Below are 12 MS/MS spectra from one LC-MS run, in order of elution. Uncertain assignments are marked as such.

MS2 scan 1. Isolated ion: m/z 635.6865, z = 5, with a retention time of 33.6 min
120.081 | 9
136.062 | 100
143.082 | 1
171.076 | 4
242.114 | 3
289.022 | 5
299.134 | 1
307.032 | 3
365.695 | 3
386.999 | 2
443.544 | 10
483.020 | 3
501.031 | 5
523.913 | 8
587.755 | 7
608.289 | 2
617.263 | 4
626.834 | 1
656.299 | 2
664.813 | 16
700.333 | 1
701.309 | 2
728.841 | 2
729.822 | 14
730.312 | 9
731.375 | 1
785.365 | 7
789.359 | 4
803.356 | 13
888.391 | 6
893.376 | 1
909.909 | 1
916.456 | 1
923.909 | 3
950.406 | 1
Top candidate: GGP(+15.99)GERGEHGP(+15.99)P(+15.99)GPAGFP(+15.99)GAP(+15.99)GQNGEP(+15.99)GAKGER (30%); alternatively GGP(+15.99)GERGEHGPP(+15.99)GP(+15.99)AGFP(+15.99)GAP(+15.99)GQNGEP(+15.99)GAKGER (5%)
Peaks accounted for for the leading candidate:
mz,ion
664.813,y(13)^2
729.822,b(16)^2
803.356,b(17)^2
443.544,y(13)^3
120.081,immonium F
523.913,y(16)^3
785.365,y(16)^2
888.391,b(19)^2
171.076,int(GP(+15.99))
617.263,b(13)^2
923.909,b(20)^2
242.114,int(P(+15.99)GA)
365.695,y(7)^2
701.309,b(15)^2
656.299,y(13)-17^2
728.841,y(15)^2
608.289,y(12)^2
700.333,y(14)^2
143.082,int(GP(+15.99)-28)
299.134,int(P(+15.99)GQ)
950.406,b(10)
916.456,y(9)

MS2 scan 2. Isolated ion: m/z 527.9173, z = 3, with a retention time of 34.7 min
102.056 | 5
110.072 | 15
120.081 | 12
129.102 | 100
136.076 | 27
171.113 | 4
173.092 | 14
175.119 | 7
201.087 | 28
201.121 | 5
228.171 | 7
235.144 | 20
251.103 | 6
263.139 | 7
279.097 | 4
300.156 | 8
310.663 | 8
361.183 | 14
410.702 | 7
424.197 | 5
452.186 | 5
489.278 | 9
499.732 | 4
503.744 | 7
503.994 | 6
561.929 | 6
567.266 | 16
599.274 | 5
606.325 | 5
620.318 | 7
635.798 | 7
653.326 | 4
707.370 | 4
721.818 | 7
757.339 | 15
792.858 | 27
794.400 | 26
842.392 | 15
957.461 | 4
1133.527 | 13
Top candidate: GTFGTRDAETDGPEK isolated at M+1 (30%)
Peaks accounted for:
mz,ion
129.102,y(1)-18
757.339,y(7)-18
120.081,immonium F
310.663,b(6)^2
620.318,b(6)
102.056,immonium E

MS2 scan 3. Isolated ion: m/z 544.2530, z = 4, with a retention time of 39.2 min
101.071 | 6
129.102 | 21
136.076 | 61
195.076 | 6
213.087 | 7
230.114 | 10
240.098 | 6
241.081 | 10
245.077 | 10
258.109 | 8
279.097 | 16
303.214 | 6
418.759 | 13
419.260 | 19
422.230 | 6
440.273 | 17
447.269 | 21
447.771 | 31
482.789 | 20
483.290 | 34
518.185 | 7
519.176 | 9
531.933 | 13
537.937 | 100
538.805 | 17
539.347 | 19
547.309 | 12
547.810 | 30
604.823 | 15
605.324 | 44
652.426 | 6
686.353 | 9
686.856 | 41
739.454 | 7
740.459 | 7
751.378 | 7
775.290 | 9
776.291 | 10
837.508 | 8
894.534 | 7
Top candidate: unassigned

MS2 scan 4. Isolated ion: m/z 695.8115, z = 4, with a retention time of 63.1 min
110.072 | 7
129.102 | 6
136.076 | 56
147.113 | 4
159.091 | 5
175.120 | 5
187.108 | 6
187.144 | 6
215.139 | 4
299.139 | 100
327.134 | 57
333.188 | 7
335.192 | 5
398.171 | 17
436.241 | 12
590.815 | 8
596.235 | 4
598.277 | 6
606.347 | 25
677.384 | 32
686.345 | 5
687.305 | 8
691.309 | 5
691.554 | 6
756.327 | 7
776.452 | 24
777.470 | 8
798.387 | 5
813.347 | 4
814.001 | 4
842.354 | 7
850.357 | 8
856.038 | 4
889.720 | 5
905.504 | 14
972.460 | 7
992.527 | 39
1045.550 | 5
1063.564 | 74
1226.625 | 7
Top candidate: LTQFHFHWGN(+0.98)SNDHGSEHTVDGTR (65%); alternatively LTQFHFHWGNSN(+0.98)DHGSEHTVDGTR (5%); alternatively LTQFHFHWGNSNDHGSEHTVDGTR isolated at M+1 (5%)
Peaks accounted for for the leading candidate:
mz,ion
333.188,y(3)
842.354,y(16)^2
756.327,y(14)^2
110.072,immonium H
598.277,y(11)^2
691.554,precursor-17^4
187.144,a(2)
889.720,y(23)^3
159.091,immonium W
691.309,precursor-18^4
175.120,y(1)
813.347,y(21)^3
215.139,b(2)
856.038,y(22)^3

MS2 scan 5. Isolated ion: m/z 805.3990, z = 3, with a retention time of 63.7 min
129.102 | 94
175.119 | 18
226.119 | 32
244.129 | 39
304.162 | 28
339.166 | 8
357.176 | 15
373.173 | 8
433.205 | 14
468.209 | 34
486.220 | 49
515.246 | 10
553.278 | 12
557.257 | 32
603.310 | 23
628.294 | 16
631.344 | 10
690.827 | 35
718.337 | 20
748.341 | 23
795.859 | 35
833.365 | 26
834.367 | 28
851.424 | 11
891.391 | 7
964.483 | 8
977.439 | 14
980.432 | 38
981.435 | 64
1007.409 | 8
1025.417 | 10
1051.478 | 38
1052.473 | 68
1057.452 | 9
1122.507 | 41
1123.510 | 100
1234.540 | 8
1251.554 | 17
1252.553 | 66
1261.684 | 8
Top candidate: TSEAN(-17.03)HDSSLKPLSISYNPATAK (35%)
Peaks accounted for:
mz,ion
129.102,y(1)-18
851.424,y(8)
631.344,y(12)^2
1025.417,b(10)
1261.684,y(12)
1007.409,b(10)-18

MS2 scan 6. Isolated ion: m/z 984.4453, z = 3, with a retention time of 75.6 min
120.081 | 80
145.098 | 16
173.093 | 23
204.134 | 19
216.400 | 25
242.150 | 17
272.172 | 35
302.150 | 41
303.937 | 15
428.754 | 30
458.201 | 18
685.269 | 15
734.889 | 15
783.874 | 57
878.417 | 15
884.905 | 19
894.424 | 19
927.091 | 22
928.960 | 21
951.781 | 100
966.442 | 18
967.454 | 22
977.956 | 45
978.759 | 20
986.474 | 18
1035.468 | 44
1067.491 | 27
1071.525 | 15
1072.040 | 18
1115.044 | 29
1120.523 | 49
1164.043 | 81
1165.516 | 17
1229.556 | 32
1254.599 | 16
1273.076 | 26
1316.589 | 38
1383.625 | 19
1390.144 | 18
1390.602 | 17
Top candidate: no reliable match

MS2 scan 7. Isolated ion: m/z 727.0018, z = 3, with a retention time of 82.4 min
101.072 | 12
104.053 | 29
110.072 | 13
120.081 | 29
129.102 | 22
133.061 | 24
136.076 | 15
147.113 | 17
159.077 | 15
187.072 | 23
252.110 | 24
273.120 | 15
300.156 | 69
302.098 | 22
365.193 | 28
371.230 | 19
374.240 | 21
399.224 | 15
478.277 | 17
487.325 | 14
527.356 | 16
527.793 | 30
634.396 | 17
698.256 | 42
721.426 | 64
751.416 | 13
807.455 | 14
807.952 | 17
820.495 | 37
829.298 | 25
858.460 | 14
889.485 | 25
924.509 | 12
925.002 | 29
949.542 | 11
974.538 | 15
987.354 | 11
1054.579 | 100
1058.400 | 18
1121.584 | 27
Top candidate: C(+57.02)EHDGVMTGAN(+0.98)GEVSFINIK (90%)
Explained intensity: 42%; From protein: Eukaryotic translation initiation factor 3 subunit D (Eif3d, O70194)
Peaks accounted for:
mz,ion
721.426,y(6)
698.256,b(6)
820.495,y(7)
120.081,immonium F
104.053,immonium M
1121.584,y(10)
829.298,b(7)
302.098,int(N(+0.98)GE)
129.102,y(1)-18
374.240,y(3)
1058.400,b(10)
147.113,y(1)
634.396,y(5)
487.325,y(4)
110.072,immonium H
949.542,y(8)

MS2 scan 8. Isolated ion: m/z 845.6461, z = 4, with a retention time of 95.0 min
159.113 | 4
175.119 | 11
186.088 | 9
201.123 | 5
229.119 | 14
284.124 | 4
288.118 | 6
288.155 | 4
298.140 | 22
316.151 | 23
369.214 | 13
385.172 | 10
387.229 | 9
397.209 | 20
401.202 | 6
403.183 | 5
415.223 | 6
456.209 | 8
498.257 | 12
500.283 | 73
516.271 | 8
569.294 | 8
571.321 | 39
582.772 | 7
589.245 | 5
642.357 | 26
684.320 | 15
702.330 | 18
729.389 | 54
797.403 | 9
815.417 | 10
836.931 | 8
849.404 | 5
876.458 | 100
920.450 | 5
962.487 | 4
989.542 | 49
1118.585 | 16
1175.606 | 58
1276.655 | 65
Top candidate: no confident match

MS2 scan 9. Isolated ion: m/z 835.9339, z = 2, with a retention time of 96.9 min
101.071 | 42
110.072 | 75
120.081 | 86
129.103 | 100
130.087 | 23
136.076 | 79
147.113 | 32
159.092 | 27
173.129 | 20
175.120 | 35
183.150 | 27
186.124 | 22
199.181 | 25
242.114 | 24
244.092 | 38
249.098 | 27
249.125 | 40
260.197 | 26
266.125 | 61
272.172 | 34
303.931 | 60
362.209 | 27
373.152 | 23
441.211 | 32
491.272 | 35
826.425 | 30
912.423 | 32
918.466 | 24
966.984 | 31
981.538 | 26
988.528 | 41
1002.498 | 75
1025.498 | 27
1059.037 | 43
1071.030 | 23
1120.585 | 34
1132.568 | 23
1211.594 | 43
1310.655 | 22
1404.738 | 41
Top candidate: HQGNITAEVMMGILR isolated at M+1 (60%)
Peaks accounted for:
mz,ion
110.072,immonium H
1002.498,y(9)-17
266.125,b(2)
101.071,immonium Q
1404.738,y(13)
175.120,y(1)
1120.585,y(10)
826.425,precursor-18^2
249.098,b(2)-17

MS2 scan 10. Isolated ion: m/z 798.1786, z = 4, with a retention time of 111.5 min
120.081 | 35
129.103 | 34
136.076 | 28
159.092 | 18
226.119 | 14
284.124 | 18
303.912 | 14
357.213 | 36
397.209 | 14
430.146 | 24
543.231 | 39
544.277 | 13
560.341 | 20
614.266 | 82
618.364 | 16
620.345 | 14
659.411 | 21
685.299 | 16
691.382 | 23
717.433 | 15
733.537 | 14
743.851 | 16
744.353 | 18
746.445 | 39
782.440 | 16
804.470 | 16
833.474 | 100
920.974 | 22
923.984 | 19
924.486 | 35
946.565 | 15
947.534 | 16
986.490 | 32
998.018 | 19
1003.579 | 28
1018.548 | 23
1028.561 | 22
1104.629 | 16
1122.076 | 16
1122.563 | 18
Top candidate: KNLYVVTEAYEVSKDTMLTGLSSVNLSVK isolated at M+1 (90%)
Explained intensity: 46%; From protein: Gasdermin-C2 (Gsdmc2, Q2KHK6)
Peaks accounted for:
mz,ion
833.474,y(8)
746.445,y(7)
129.103,y(1)-18
986.490,b(17)^2
136.076,immonium Y
1003.579,y(10)
1018.548,b(9)
920.974,b(16)^2
659.411,y(6)
560.341,y(5)
1122.076,b(20)^2
618.364,b(5)
1104.629,y(11)
947.534,b(8)
946.565,y(9)
717.433,b(6)
226.119,b(2)-17

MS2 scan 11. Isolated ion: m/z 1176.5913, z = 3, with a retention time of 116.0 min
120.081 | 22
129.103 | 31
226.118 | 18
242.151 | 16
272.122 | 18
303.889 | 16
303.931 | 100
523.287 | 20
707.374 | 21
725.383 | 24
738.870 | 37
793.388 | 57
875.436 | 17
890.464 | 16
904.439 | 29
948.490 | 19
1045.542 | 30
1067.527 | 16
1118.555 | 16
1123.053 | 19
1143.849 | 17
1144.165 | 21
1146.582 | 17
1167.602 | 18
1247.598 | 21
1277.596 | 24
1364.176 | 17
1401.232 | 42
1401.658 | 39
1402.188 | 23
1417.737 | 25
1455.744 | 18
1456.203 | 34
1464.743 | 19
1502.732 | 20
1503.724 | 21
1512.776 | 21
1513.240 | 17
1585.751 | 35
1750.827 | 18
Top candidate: IESSSPSLAN(+0.98)GHTLDLNC(+57.02)LVASLTPHTITWYK isolated at M+1 (50%); alternatively IESSSPSLANGHTLDLN(+0.98)C(+57.02)LVASLTPHTITWYK isolated at M+1 (10%)
Peaks accounted for for the leading candidate:
mz,ion
129.103,y(1)-18
1045.542,y(8)
1417.737,y(12)
948.490,y(7)
1146.582,y(9)

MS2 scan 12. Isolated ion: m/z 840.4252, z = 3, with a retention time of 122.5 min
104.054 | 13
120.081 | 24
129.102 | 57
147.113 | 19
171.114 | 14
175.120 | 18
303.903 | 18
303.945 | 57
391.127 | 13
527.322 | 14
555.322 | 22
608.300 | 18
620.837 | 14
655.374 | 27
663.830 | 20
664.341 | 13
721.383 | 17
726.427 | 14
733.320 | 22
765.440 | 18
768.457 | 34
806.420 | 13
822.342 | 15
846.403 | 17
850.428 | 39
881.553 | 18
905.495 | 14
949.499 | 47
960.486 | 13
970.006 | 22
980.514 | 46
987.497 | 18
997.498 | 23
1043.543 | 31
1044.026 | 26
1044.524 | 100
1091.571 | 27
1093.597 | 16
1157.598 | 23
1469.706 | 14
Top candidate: KAPQETLN(+0.98)GGITDMLVELANFEK (75%)
Peaks accounted for:
mz,ion
129.102,y(1)-18
949.499,y(8)
850.428,y(7)
120.081,immonium F
997.498,b(10)
663.830,b(13)^2
147.113,y(1)
608.300,y(5)
721.383,y(6)
104.054,immonium M

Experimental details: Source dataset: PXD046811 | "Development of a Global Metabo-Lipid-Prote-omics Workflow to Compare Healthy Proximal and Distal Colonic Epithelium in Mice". Sample source (organism): Mus musculus. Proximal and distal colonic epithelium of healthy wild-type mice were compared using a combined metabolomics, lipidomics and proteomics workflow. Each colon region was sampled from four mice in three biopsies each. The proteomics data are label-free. Recorded for this sample: genotype: wild type; health: healthy. Digested with trypsin. These are HCD spectra acquired on Q Exactive HF-X.